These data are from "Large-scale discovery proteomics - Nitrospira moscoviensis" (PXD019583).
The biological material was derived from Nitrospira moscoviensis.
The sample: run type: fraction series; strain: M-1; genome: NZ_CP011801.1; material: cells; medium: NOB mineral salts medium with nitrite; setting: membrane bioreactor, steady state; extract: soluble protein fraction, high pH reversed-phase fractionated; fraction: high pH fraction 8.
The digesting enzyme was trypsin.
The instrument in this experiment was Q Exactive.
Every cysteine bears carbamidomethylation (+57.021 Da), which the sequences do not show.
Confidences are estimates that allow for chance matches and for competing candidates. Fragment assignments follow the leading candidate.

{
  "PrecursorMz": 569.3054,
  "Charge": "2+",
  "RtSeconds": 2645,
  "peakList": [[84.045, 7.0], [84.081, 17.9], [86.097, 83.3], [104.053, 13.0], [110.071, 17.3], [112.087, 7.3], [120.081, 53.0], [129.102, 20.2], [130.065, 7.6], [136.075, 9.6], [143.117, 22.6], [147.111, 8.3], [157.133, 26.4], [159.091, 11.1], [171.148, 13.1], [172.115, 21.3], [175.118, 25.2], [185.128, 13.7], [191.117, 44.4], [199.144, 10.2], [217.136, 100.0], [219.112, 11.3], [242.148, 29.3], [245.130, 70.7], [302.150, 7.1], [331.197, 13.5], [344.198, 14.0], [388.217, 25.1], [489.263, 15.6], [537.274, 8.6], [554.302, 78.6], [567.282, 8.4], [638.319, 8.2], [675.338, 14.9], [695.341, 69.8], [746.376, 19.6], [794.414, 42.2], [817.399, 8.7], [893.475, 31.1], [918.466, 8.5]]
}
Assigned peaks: 86.097 = imm. L/I, 104.053 = imm. M, 112.087 = imm. R-NH3, 136.075 = imm. Y, 171.148 = VV-CO internal, 175.118 = y1, 199.144 = VV internal, 217.136 = a2, 245.130 = b2, 344.198 = b3, 567.282 = y5, 638.319 = y6, 695.341 = y7, 794.414 = y8, 893.475 = y9
Assignment: MIVVGASAYAR [very strong]
Modifications: none
Backbone bonds with an ion: 6 of 10
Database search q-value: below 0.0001
Source protein: Serine hydroxymethyltransferase (glyA, A0A0K2G6K8)
Residues the ladder does not order: M1-I2, S7-A10
Likely interfering peptide: AFTAAWTGPSK [z=2] - 147.111 = y1, 219.112 = b2, 331.197 = y3, 388.217 = y4, 489.263 = y5, 675.338 = y6, 746.376 = y7, 918.466 = y9